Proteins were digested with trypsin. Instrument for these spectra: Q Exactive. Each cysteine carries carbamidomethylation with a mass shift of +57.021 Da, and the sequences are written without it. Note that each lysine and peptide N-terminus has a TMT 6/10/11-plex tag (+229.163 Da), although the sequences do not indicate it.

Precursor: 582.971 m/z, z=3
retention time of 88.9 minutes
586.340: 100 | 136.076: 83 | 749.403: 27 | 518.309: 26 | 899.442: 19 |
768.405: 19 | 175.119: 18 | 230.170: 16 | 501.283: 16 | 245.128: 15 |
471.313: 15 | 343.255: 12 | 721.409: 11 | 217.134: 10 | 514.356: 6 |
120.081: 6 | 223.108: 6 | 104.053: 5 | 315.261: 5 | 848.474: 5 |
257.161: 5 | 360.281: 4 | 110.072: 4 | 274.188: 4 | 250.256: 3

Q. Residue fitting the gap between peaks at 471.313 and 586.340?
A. Observed 115.027, residue mass 115.027, matched to aspartate (D).

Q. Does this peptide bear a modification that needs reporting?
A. Nope.

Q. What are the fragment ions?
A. b(3) (586.340) | immonium Y (136.076) | b(4) (749.403) | y(4) (518.309) | y(7) (899.442) | y(6) (768.405) | y(1) (175.119) | cleaved tag (230.170) | y(4)-NH3 (501.283) | int(PF) (245.128) | b(2) (471.313) | b(1) (343.255) | a(4) (721.409) | int(PF-CO) (217.134) | immonium F (120.081) | immonium M (104.053) | a(1) (315.261) | b(5) (848.474) | y(2)-NH3 (257.161) | y(2) (274.188)

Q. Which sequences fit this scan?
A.
- IQDYVMSYPFVR	very strong, 99%